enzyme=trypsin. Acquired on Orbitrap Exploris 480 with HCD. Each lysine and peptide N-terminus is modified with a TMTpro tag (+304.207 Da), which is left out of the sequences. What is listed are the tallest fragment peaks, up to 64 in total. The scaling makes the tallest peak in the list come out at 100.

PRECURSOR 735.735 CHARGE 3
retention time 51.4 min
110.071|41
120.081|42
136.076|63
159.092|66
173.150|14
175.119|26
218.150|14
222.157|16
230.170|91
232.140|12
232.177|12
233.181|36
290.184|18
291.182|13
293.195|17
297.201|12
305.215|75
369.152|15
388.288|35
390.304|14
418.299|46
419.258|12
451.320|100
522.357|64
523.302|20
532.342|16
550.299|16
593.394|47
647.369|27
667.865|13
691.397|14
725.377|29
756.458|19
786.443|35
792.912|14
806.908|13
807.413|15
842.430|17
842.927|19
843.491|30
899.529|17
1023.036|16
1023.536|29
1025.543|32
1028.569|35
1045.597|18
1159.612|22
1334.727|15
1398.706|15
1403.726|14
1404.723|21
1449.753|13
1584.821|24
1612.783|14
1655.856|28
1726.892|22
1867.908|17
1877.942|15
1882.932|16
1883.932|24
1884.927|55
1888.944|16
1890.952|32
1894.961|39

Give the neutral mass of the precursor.
M = (m/z − 1.00728) × 3 = 2204.183 Da.

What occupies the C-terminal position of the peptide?
Lysine, K.

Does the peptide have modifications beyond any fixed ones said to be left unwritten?
No, there is none to report.

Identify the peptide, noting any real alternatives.
LNDRIEMWSYAAK [0.99]

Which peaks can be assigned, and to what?
imm Y	136.076
imm W	159.092
y3²⁺	297.201
cleaved tag	305.215
a1	390.304
b1	418.299
y1	451.320
y2	522.357
b6²⁺	523.302
b2	532.342
y3	593.394
b3	647.369
b9²⁺	725.377
y4	756.458
b4-NH3	786.443
b10²⁺	806.908
b10²⁺ M+1	807.413
b11²⁺	842.430
b11²⁺ M+1	842.927
y5	843.491
b5-NH3	899.529
b6-NH3	1028.569
b6	1045.597
b7-NH3	1159.612
b9	1449.753
y11-H2O	1655.856

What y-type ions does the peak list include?
y1, y2, y3, y4 and y5.

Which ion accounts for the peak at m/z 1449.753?
m/z 1449.753 corresponds to b9, i.e. the first 9 residues (LNDRIEMWS), charge 1+.

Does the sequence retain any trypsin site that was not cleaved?
No cut occurred after R4, so the count is 1.